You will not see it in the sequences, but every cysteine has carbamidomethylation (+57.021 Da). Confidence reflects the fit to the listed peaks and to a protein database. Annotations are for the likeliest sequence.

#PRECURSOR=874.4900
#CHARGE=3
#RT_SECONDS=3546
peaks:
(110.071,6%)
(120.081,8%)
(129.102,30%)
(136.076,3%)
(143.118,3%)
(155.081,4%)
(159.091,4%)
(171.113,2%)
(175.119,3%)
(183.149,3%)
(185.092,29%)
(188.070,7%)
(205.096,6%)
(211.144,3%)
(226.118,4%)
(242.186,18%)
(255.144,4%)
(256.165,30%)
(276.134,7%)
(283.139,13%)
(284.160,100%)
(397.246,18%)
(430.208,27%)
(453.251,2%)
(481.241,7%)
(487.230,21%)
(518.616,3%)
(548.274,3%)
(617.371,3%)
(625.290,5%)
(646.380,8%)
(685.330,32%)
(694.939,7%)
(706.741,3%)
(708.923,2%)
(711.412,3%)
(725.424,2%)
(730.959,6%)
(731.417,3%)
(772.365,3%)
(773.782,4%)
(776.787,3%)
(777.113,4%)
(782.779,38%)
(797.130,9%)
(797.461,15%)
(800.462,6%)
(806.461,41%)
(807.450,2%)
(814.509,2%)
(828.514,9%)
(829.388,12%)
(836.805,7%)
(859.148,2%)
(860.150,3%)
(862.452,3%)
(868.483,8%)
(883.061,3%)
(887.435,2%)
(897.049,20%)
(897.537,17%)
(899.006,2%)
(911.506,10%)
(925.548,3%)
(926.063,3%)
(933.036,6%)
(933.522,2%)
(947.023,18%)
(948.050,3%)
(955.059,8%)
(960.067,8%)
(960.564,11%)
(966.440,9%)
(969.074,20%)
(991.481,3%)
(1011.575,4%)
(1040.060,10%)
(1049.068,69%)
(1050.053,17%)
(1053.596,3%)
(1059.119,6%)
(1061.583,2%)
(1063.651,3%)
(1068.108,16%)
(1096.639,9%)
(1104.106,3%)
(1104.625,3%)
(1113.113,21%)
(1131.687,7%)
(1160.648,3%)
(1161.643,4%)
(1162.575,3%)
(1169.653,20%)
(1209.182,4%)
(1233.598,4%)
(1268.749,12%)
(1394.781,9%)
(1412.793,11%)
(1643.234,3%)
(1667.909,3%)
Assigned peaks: 205.096 is y1, 276.134 is y2, 430.208 is y4, 487.230 is y5, 685.330 is y7, 772.365 is y8, 829.388 is y9, 966.440 is y10, 1162.575 is y12, 1233.598 is y13, 1049.068 is y21²⁺, 1113.113 is y22²⁺, 1169.653 is y23²⁺, 836.805 is y25³⁺, 185.092 is b2, 284.160 is b3, 397.246 is b4, 694.939 is b13²⁺, 828.514 is b16²⁺, 897.049 is b17²⁺, 925.548 is b18²⁺, 969.074 is b19²⁺, 1068.108 is b21²⁺, 1096.639 is b22²⁺, 1209.182 is b25²⁺, 1040.060 is y21-H2O²⁺, 1104.106 is y22-H2O²⁺, 1160.648 is y23-H2O²⁺, 960.067 is b19-H2O²⁺, 960.564 is b19-NH3²⁺, 1059.119 is b21-H2O²⁺, 256.165 is a3, 868.483 is precursor-H2O³⁺, 143.118 is AV-CO internal, 155.081 is GP internal, 171.113 is AV internal, 226.118 is PGA internal, 242.186 is LK internal, 283.139 is GPGA internal, 481.241 is PTGPGA internal, 110.071 is Imm-H, 159.091 is Imm-W
Proposed peptide: [Acetyl]-AAVLKPVLLGLRDAPVHGSPTGPGAW
Estimated confidence: very high
Elemental formula: C121H193N33O32
Share of listed intensity explained: 61%
Cleavages seen: 15 of 25
Source protein: Programmed cell death protein 2-like (PDCD2L, Q9BRP1)
Position in protein: 2-27
Organism: Homo sapiens
Precursor neutral mass: 2620.448 Da
Stretches of unproven order: P6-D13, P15-V16, P20-T21, P23-G24

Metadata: The sample is from Homo sapiens. Fragmented by HCD.